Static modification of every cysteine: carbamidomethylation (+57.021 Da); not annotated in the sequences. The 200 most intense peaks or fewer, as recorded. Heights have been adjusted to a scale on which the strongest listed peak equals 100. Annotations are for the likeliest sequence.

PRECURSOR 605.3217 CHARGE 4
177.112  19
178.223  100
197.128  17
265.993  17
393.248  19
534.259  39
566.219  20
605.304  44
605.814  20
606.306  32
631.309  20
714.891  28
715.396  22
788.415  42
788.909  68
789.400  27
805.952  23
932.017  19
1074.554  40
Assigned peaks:
y12^2+i	788.91
y12^2	788.42
y8	1074.55
b4	534.26
y11^2	714.89
y11^2+i	715.40
b5	631.31
Likeliest peptide: QLYEPLVM(ox)QLIHWFTNNKK (90%)
Error: +0.5 ppm
Matched intensity: 42%
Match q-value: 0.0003
Measured neutral mass: 2417.258 Da

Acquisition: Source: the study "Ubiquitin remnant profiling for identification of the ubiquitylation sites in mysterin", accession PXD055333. Sample from Homo sapiens. The digesting enzyme was trypsin. Note that the data were acquired on Orbitrap Fusion Lumos with HCD fragmentation.